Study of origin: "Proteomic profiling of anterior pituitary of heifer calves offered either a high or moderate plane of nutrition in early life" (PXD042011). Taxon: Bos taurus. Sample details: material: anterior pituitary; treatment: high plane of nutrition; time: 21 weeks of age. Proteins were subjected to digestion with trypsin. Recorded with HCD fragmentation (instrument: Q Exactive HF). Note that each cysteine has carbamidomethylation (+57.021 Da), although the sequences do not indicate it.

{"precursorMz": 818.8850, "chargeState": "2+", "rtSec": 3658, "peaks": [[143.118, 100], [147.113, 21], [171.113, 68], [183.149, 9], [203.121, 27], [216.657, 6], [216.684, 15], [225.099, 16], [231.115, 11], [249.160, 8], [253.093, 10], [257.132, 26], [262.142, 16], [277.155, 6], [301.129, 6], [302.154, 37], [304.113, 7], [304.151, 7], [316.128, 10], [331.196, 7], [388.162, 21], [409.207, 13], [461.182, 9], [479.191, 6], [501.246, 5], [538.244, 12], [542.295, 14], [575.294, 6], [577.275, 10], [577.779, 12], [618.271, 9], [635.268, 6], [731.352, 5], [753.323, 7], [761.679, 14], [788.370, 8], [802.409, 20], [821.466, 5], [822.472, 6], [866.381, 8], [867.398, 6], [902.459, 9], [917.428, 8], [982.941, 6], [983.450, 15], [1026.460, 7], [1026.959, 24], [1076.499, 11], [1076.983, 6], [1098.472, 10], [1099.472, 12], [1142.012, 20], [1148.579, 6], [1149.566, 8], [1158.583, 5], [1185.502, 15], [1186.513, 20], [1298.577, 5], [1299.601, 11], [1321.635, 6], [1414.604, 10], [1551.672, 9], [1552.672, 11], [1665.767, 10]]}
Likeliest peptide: EWYLQDPYPNPSK - 90%
Mods: none; Elemental formula: C77H105N17O23; Error: -0.9 ppm; Share of listed intensity explained: 12%; Precursor neutral mass: 1635.755 Da
Peaks accounted for:
* 147.113 = y1
* 802.409 = y7
* 542.295 = y5
* 316.128 = b2
* 461.182 = b3-H2O
* 917.428 = y8
* 331.196 = y3
* 479.191 = b3
* 1321.635 = y11
* 1158.583 = y10